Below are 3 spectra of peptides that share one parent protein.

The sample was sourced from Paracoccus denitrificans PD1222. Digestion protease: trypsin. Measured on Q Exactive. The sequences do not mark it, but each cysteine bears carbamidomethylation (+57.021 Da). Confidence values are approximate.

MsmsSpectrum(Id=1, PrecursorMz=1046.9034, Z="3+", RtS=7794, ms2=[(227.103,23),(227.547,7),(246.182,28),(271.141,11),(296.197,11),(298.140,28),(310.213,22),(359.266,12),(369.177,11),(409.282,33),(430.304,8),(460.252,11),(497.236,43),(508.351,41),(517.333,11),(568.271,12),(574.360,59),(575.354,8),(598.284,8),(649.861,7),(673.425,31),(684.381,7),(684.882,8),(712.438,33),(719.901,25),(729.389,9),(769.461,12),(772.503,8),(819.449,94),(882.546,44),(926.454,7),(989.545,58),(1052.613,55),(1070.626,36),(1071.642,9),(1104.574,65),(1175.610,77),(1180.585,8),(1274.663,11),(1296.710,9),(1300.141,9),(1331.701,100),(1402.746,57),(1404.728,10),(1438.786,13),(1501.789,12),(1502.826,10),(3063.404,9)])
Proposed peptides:
- LPVVVGFGISTPEAAQAVAGVADGCVVGSAIVK: very high
Peak annotations:
227.103,int(PE)
246.182,y2
271.141,int(AAQ)
296.197,int(PVV)
298.140,int(PEA)
310.213,b3
359.266,y3
369.177,int(PEAA)
409.282,b4
430.304,y4
497.236,int(PEAAQ)
508.351,b5
517.333,y5
568.271,int(PEAAQA)
574.360,y6
673.425,y7
712.438,b7
769.461,b8
772.503,y8
882.546,b9
989.545,y10
1052.613,b11-H2O
1070.626,b11
1104.574,y11
1175.610,y12
1296.710,b13
1331.701,y14
1402.746,y15
1438.786,b15

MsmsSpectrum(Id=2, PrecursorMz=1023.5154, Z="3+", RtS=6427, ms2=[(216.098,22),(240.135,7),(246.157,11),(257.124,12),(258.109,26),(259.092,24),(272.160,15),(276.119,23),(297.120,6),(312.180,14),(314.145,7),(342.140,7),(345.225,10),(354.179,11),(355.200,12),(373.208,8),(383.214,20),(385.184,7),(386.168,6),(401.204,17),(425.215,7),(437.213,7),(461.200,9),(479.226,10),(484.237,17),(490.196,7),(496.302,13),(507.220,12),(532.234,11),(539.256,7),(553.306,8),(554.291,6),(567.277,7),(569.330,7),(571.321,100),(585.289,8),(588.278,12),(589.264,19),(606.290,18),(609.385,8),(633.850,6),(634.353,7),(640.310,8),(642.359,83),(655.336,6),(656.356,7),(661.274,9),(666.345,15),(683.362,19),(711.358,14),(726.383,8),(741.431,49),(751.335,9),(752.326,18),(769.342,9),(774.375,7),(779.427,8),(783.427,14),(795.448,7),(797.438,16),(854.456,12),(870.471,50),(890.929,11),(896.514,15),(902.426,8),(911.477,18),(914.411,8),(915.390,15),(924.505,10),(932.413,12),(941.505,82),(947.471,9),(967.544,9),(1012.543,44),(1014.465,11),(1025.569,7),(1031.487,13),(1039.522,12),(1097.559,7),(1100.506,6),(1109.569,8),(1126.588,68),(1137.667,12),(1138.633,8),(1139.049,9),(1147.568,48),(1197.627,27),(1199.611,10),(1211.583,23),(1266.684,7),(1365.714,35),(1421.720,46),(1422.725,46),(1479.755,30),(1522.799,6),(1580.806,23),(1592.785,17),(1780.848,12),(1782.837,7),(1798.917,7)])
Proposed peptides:
- NTSGFVYYVSVTGITGGPAANAAEVAPEVAR: very high
Peak annotations:
216.098,b2
240.135,int(PAA)
246.157,y2
257.124,int(AAN)
272.160,int(TGI)
342.140,b4-H2O
345.225,y3
354.179,int(PAAN)
373.208,int(TGIT)
386.168,int(NAAE)
425.215,int(PAANA)
479.226,a5
490.196,b5-NH3
507.220,b5
553.306,y5-H2O
554.291,y5-NH3
571.321,y5
588.278,b6-H2O
589.264,b6-NH3
606.290,b6
642.359,y6
683.362,y14++
741.431,y7
752.326,b7-NH3
870.471,y8
914.411,b8-H2O
915.390,b8-NH3
932.413,b8
941.505,y9
1012.543,y10
1014.465,b9-NH3
1031.487,b9
1100.506,b10-H2O
1109.569,y11-NH3
1126.588,y11
1197.627,y12
1365.714,y14
1422.725,y15
1479.755,y16
1580.806,y17

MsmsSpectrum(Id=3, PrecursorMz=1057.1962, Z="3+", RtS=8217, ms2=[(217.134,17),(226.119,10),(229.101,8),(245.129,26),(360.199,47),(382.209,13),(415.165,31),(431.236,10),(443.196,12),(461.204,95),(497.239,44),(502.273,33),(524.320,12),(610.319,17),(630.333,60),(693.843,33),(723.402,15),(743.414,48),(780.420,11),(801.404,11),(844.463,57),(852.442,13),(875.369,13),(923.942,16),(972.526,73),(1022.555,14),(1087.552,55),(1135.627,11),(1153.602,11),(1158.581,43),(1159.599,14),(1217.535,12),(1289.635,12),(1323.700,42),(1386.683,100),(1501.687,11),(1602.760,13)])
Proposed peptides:
- GLPGAGVDIIELGMPFTDPMADGATIQAAGQR: very high
Peak annotations:
217.134,int(PF-CO)
226.119,int(PGA)
229.101,int(MP)
245.129,int(PF)
360.199,y3
382.209,int(PGAGV)
415.165,int(DPMA)
431.236,y4
461.204,int(PFTD)
497.239,int(PGAGVD)
502.273,y5
630.333,y6
693.843,y14++
743.414,y7
780.420,b9
844.463,y8
923.942,y18++
972.526,y10
1022.555,b11
1087.552,y11
1135.627,b12
1158.581,y12
1289.635,y13
1323.700,b14
1386.683,y14
1501.687,y15
1602.760,y16

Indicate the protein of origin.
Tryptophan synthase alpha chain (trpA, A1AYV3).

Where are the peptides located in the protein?
GLPGAGVDIIELGMPFTDPMADGATIQAAGQR (39-70), NTSGFVYYVSVTGITGGPAANAAEVAPEVAR (171-201), LPVVVGFGISTPEAAQAVAGVADGCVVGSAIVK (208-240).

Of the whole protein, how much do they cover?
Covered: 96 of 265 residues = 36%.